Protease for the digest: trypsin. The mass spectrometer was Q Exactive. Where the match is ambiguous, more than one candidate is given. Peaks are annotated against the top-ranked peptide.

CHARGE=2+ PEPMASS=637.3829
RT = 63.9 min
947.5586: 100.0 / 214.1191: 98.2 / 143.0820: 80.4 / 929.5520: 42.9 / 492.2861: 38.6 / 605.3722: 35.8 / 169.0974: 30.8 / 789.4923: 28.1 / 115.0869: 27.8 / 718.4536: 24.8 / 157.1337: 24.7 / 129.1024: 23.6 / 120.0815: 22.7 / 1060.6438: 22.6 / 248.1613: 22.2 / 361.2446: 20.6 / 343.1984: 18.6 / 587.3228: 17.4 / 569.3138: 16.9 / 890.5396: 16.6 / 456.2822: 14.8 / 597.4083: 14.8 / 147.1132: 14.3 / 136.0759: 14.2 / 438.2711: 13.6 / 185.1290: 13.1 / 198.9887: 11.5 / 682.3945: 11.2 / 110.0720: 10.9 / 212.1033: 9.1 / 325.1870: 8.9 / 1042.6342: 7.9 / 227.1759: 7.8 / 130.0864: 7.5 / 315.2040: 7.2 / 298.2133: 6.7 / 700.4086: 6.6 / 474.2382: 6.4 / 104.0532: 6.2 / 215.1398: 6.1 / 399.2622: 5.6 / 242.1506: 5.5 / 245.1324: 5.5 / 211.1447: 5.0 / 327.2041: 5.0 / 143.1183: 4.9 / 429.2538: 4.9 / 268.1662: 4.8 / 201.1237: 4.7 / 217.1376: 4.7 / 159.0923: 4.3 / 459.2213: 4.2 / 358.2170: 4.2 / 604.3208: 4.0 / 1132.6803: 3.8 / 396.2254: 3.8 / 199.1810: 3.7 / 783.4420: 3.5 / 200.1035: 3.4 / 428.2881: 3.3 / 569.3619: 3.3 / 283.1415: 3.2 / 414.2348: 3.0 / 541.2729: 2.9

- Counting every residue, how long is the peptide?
  13 residues in total.

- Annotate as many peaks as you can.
  y1 +K (147.1132), y2 +T (248.1613), y3 +L (361.2446), y4 +M (492.2861), y5 +I (605.3722), y6 +I (718.4536), y7 +A (789.4923), y8 +T (890.5396), y9 +G (947.5586), y10 +L (1060.6438), b2 +AA (143.0820), b3 +A (214.1191), b4 +L (327.2041), y1-18 (129.1024), y1-17 (130.0864), y9-18 (929.5520), y10-18 (1042.6342), a2 (115.0869), AL-28 internal (157.1337), AL internal (185.1290), II-28 internal (199.1810), LT internal (215.1398), IM-28 internal (217.1376), II internal (227.1759), ALG internal (242.1506), IM internal (245.1324), AII internal (298.2133), ALGT internal (343.1984), IIM internal (358.2170), TAII internal (399.2622), AIIM internal (429.2538), Imm-M (104.0532)

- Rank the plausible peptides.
  AAALGTAIIMLTK
Confidence in the match: 0.99
Other candidates: none in contention

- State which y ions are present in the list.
  y1, y2, y3, y4, y5, y6, y7, y8, y9 and y10.

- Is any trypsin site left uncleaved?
  Zero missed sites.